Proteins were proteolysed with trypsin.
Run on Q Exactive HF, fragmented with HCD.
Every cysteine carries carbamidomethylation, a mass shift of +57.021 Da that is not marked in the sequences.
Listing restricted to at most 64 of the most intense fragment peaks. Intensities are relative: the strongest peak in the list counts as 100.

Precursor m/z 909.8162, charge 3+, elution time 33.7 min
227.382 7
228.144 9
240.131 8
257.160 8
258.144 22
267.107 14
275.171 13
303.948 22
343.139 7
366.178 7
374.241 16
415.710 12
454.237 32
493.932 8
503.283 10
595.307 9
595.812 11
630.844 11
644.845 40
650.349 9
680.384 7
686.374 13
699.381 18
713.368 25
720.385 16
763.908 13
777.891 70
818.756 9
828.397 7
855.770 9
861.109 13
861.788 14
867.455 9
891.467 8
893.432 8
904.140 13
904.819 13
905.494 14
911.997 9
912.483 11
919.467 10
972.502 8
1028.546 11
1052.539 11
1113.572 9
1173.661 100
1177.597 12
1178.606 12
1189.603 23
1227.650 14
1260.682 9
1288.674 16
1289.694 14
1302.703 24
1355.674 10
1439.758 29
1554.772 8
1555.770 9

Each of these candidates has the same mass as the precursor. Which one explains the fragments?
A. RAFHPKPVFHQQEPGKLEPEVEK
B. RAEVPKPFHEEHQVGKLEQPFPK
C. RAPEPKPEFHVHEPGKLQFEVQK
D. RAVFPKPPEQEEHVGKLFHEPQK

Answer: C

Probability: 99%
Peak identities:
228.14 b2
257.16 y2-H2O
258.14 y2-NH3
267.11 HE internal
275.17 y2
366.18 VHE internal
374.24 y3
454.24 b4
503.28 y4
595.31 b10++
595.81 b10++ isotope
644.85 b11++
650.35 y5
713.37 b12++
720.39 y12++
777.89 b13++
904.14 prec-NH3+++
905.49 b8
912.00 y15++
1052.54 b9
1173.66 y10
1177.60 b20++
1189.60 b10
1260.68 a11
1288.67 b11
1302.70 y11
1439.76 y12
1554.77 b13
1555.77 b13 isotope